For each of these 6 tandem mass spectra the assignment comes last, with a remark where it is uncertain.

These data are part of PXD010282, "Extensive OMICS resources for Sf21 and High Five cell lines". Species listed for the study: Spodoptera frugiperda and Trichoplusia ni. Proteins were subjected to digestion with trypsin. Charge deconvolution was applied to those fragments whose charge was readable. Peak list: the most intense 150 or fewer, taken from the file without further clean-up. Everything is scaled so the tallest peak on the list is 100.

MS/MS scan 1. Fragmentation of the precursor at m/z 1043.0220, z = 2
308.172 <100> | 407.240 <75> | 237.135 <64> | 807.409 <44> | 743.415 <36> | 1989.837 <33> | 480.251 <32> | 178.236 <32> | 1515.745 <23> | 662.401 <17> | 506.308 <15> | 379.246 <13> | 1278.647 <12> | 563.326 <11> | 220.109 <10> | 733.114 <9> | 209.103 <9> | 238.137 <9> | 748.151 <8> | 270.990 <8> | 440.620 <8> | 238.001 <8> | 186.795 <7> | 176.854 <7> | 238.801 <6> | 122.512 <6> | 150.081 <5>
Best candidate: VHAVVGVLGDDTDPMVSVM[+15.9949]K
Chance of being right: 90%
Assignments: 209.103: int. HA; 237.135: b2; 238.137: b2 isotope; 308.172: b3; 379.246: a4; 407.240: b4; 480.251: y4; 506.308: b5; 563.326: b6; 662.401: b7; 743.415: y7-CH4SO; 807.409: y7; 1278.647: b13; 1515.745: y15-CH4SO

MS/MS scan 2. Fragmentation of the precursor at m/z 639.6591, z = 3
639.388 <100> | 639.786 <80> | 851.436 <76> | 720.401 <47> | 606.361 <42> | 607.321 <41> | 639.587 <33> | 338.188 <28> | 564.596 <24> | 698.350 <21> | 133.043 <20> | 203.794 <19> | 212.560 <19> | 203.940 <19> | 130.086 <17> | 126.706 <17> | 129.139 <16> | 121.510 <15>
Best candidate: [-17.0265]-QGKPVIC[+57.0215]ATQMLESMIK
Chance of being right: 90%
Assignments: 130.086: y1-NH3; 133.043: imm. C(cam); 606.361: b6; 607.321: y5; 720.401: y6; 851.436: y7

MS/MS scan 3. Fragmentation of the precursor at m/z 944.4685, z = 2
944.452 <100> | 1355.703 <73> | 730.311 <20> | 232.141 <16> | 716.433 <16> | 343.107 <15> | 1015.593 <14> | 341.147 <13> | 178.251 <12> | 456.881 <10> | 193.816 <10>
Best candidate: DTQSTPNEGIESGAILQK
Chance of being right: 60%
Assignments: 341.147: int. PNE; 716.433: y7; 1015.593: y10; 1355.703: y13

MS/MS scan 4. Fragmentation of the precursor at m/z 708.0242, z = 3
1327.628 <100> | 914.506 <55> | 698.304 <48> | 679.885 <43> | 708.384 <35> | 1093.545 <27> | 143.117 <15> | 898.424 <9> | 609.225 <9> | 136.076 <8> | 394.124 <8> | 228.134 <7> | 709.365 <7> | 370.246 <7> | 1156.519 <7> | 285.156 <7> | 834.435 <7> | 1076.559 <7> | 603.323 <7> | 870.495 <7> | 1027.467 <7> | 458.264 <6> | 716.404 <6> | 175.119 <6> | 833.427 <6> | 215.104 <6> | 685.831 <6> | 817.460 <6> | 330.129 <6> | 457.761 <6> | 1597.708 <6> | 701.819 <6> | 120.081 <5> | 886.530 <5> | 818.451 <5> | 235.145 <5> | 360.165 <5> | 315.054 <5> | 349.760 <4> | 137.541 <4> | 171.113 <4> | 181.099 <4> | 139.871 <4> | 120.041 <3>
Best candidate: GLGGILLEDVQESLPHC[+57.0215]ER
Chance of being right: 90%
Assignments: 143.117: a2; 171.113: b2; 175.119: y1; 228.134: b3; 285.156: b4; 698.304: y5; 898.424: y7; 1027.467: y8

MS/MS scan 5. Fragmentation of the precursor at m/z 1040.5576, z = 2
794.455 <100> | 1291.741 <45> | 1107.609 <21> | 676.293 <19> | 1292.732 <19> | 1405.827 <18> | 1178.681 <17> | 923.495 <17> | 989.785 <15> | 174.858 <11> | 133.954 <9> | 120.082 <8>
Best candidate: NVFDEAILAALEPPEPARK
Chance of being right: 90%
Assignments: 120.082: imm. F; 676.293: b6; 794.455: y7; 923.495: y8; 1107.609: y10; 1291.741: y12

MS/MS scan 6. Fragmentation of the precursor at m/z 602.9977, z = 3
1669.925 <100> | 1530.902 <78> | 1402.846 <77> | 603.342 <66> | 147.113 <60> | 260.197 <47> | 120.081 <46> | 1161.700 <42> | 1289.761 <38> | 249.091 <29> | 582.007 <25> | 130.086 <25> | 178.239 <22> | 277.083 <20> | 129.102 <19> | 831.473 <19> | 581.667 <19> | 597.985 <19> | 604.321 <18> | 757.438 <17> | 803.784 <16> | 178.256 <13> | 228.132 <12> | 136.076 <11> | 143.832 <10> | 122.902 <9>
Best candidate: M[+15.9949]EQLQLFRGDTVLLK
Chance of being right: 90%
Assignments: 120.081: imm. F; 129.102: y1-H2O; 130.086: y1-NH3; 147.113: y1; 249.091: a2; 260.197: y2; 277.083: b2; 581.667: precursor-CH4SO+++; 582.007: precursor-CH4SO+++ isotope; 757.438: y13-NH3++; 1161.700: y10; 1289.761: y11; 1402.846: y12; 1530.902: y13